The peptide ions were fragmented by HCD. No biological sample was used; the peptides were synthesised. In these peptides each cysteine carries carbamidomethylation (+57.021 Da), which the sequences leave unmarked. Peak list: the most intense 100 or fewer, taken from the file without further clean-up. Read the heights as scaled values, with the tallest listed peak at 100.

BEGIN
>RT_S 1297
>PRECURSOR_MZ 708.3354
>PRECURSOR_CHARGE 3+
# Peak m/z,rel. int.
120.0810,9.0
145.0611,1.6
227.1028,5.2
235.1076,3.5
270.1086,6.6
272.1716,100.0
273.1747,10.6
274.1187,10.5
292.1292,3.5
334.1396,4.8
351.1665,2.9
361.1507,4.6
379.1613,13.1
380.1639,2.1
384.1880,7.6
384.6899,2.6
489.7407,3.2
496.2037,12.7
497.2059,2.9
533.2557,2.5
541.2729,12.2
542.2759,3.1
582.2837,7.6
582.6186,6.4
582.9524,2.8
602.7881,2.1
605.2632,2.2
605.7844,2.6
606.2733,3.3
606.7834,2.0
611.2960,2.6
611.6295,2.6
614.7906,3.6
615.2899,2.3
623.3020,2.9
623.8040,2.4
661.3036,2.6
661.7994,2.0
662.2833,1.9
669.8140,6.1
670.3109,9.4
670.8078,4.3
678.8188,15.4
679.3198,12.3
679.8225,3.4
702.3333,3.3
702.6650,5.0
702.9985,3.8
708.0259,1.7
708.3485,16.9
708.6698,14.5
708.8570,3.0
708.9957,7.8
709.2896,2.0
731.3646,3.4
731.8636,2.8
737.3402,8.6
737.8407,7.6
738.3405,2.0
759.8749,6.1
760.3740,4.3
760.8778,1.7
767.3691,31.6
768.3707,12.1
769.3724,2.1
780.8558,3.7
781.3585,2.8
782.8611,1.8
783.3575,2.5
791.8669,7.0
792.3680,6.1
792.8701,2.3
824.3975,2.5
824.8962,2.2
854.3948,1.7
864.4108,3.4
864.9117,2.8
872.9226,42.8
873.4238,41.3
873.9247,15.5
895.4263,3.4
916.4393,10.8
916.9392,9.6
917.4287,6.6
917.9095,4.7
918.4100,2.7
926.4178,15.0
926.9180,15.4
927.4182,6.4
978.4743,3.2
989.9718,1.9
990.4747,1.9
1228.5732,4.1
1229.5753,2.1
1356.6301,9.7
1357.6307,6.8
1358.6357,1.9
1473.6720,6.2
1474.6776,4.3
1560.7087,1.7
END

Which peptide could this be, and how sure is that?
GSFSPEGPRNAQQPEPGDPR
Reliability: 99%
Other contenders: none found

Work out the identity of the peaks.
Imm-F 120.0810 | b2 145.0611 | internal PE 227.1028 | internal SF 235.1076 | internal PGD 270.1086 | y2 272.1716 | y2 isotope 273.1747 | b3-H2O 274.1187 | b3 292.1292 | a4 351.1665 | b4-H2O 361.1507 | b4 379.1613 | b4 isotope 380.1639 | y7++ 384.1880 | y7++ isotope 384.6899 | internal PEPGD 496.2037 | internal PEPGD isotope 497.2059 | y5 541.2729 | y5 isotope 542.2759 | b6 605.2632 | b12-H2O++ 605.7844 | b12-NH3++ 606.2733 | y17+++ 611.2960 | y17+++ isotope 611.6295 | b12++ 614.7906 | b12++ isotope 615.2899 | b7 662.2833 | b13-H2O++ 669.8140 | y6 670.3109 | b13++ 678.8188 | b13++ isotope 679.3198 | b13++ 2nd isotope 679.8225 | precursor-H2O+++ 702.3333 | precursor-NH3+++ 702.6650 | precursor-NH3+++ isotope 702.9985 | y13++ 731.3646 | y13++ isotope 731.8636 | y14++ 759.8749 | y14++ isotope 760.3740 | y14++ 2nd isotope 760.8778 | y7 767.3691 | y7 isotope 768.3707 | y7 2nd isotope 769.3724 | b15-H2O++ 782.8611 | b15-NH3++ 783.3575 | b15++ 791.8669 | b15++ isotope 792.3680 | b15++ 2nd isotope 792.8701 | y15++ 824.3975 | y15++ isotope 824.8962 | y16-NH3++ 864.4108 | y16-NH3++ isotope 864.9117 | y16++ 872.9226 | y16++ isotope 873.4238 | y16++ 2nd isotope 873.9247 | y8 895.4263 | y17++ 916.4393 | y17++ isotope 916.9392 | b18-NH3++ 917.9095 | b18-NH3++ isotope 918.4100 | b18++ 926.4178 | b18++ isotope 926.9180 | b18++ 2nd isotope 927.4182 | y18++ 989.9718 | y18++ isotope 990.4747 | b12 1228.5732 | b12 isotope 1229.5753 | b13 1356.6301 | b13 isotope 1357.6307 | b13 2nd isotope 1358.6357